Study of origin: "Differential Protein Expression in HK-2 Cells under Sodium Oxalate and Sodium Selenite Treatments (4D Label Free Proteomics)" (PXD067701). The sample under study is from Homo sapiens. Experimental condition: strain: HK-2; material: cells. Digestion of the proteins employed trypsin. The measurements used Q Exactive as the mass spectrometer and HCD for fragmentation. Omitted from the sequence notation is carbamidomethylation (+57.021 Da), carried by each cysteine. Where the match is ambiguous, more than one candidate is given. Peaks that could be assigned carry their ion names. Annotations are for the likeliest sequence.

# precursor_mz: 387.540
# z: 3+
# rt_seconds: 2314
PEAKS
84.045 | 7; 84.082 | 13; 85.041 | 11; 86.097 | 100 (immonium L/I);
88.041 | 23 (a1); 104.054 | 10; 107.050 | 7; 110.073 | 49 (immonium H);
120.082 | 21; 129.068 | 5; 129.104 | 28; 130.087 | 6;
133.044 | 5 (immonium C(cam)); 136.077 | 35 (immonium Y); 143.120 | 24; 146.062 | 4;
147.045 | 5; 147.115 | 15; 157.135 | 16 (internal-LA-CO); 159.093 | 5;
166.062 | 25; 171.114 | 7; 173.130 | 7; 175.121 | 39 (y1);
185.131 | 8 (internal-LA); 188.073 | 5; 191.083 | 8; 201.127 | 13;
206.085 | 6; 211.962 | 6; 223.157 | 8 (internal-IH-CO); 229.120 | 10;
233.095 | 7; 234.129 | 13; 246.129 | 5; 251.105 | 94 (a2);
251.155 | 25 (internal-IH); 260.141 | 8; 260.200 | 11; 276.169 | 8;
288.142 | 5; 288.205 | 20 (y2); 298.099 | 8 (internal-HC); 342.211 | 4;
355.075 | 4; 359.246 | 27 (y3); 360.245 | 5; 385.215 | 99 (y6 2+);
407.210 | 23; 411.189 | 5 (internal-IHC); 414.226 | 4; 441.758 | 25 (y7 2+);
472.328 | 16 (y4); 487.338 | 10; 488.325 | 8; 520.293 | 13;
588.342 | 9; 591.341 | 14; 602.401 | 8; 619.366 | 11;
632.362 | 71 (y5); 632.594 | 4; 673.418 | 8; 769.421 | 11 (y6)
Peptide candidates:
  DYIHCLALR [99%]
PTMs: only the fixed ones; Theoretical neutral mass: 1159.5808 Da; Intensity explained: 61%; Bond coverage: 7 of 8; Source protein: THO complex subunit 6 (THOC6, Q86W42); Location: 169-177; Taxon: Homo sapiens; Observed mass: 1159.598 Da; Peptide ends: one end was not made by the enzyme; Stretches of unproven order: D1-Y2